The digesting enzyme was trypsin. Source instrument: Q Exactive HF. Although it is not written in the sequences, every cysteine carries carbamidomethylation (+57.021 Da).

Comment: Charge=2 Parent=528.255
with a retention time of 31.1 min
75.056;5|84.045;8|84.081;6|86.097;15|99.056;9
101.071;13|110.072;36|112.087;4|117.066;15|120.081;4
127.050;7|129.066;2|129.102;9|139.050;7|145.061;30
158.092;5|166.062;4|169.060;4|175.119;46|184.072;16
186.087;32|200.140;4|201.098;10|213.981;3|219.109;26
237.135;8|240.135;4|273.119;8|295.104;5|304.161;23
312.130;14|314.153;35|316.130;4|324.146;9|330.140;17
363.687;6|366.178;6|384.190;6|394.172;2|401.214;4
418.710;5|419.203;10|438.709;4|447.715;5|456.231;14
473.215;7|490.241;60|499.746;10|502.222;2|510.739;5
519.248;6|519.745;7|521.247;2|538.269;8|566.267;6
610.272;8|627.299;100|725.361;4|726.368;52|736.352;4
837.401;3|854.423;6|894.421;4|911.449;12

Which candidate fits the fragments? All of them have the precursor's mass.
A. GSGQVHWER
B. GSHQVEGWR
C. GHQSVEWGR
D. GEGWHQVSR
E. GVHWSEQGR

It is A, GSGQVHWER. b and y ions matched to peaks: 14 for A, 5 for B, 2 for C, 2 for D and 2 for E.

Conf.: very high
Peak labels:
mz,ion
84.045,Imm-E-18
101.071,Imm-Q
110.072,Imm-H
112.087,Imm-R-17
117.066,a2
127.050,b2-18
145.061,b2
158.092,y1-17
175.119,y1
184.072,b3-18
186.087,internal GQ
237.135,internal VH
273.119,internal SGQ
304.161,y2
312.130,b4-18
314.153,y4(2+)
316.130,internal WE
324.146,internal HW
330.140,b4
363.687,y5(2+)
418.710,y6-18(2+)
419.203,y6-17(2+)
447.715,y7-17(2+)
456.231,y7(2+)
473.215,y3-17
490.241,y3
499.746,y8(2+)
519.248,prec-18(2+)
519.745,prec-17(2+)
538.269,a6
566.267,b6
610.272,y4-17
627.299,y4
726.368,y5
837.401,y6-17
854.423,y6
894.421,y7-17
911.449,y7